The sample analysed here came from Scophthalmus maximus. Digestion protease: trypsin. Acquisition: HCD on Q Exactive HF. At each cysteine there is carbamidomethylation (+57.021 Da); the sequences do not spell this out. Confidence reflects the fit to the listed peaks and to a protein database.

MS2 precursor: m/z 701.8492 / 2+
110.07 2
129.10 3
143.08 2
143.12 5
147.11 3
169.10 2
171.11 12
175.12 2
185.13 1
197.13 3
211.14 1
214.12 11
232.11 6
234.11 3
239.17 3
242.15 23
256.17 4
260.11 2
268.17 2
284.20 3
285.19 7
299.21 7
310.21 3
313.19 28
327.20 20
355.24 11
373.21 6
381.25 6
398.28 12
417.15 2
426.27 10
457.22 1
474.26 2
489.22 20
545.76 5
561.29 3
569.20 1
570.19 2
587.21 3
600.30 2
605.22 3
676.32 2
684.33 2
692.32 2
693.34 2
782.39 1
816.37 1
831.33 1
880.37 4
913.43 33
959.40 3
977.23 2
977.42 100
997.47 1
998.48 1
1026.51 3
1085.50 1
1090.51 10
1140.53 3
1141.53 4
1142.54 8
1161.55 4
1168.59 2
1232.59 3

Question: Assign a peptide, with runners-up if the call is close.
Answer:
1) VAAALPGM(ox)DSTPEK 0.99

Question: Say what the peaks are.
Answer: 129.10: y1-H2O, 143.08: internal AA, 143.12: a2, 147.11: y1, 171.11: b2, 185.13: internal AL, 211.14: internal LP, 214.12: internal AAA, 242.15: b3, 256.17: internal AAL, 268.17: internal LPG, 285.19: a4, 313.19: b4, 327.20: internal AAAL, 373.21: y3, 398.28: a5, 417.15: internal PGM(ox)D, 426.27: b5, 457.22: y9-CH4SO++, 474.26: y4, 489.22: y9++, 545.76: y10++, 561.29: y5, 605.22: internal PGM(ox)DST, 676.32: y6, 693.34: parent-NH3++, 816.37: y8-CH4SO, 880.37: y8, 913.43: y9-CH4SO, 977.42: y9, 1026.51: y10-CH4SO, 1090.51: y10, 1161.55: y11, 1168.59: y12-CH4SO, 1232.59: y12

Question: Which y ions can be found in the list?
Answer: y1, y3, y4, y5, y6, y8, y9, y10, y11 and y12.

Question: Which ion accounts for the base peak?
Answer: m/z 977.42 is labelled y9, which refers to the last 9 residues (PGMDSTPEK), charge 1+.

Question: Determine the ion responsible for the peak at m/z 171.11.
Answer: The peak at m/z 171.11 belongs to b2, i.e. the first 2 residues (VA), charge 1+.

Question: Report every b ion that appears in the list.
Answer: b2, b3, b4 and b5.